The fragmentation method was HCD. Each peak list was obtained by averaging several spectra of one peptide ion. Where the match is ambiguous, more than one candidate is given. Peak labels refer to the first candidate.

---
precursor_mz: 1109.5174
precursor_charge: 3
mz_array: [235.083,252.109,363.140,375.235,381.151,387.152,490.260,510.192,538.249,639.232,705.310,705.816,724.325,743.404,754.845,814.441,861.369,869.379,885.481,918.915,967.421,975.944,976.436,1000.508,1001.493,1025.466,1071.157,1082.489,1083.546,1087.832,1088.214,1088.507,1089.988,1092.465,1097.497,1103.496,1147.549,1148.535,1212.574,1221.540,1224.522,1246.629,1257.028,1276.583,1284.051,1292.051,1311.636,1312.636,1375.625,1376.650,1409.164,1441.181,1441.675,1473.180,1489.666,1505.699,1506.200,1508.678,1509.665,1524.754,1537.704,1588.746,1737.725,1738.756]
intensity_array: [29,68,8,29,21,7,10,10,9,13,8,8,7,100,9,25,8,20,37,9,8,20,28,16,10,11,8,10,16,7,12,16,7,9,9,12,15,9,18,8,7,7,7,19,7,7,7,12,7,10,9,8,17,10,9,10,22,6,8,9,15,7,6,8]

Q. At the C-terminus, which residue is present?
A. R, that is, arginine.

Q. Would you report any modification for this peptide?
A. Yes, oxidation on M21.

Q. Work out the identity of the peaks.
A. {"y3": 375.235, "y4": 490.260, "y7": 743.404, "y8": 814.441, "y9": 885.481, "y10": 1000.508, "y11": 1147.549, "y12": 1276.583, "y13": 1375.625, "y14": 1489.666, "y15": 1588.746, "y27^2+": 1409.164, "b2": 252.109, "b3": 381.151, "b4": 510.192, "b5": 639.232, "b13": 1509.665, "b16": 1738.756, "b18^2+": 976.436, "b22^2+": 1221.540, "b23^2+": 1257.028, "y11-CH4SO": 1083.546, "y13-CH4SO": 1311.636, "y15-CH4SO": 1524.754, "b2-NH3": 235.083, "b3-H2O": 363.140, "b16-NH3^2+": 861.369, "b18-H2O^2+": 967.421, "b22-H2O^2+": 1212.574, "b24-NH3^2+": 1284.051, "prec-H2O^3+": 1103.496, "y11 13C": 1148.535, "y13 13C": 1376.650}

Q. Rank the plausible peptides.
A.
1) NHEEEMLALRGQTGGDVNVEM(ox)DAAPGVDLSR (prob. 99%)

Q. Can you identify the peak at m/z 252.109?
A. The signal at m/z 252.109 corresponds to b2, namely the first 2 residues (NH), charge 1+.

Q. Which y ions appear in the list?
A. y3, y4, y7, y8, y9, y10, y11, y12, y13, y14, y15 and y27.

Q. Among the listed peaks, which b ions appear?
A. b2, b3, b4, b5, b13, b16, b18, b22 and b23.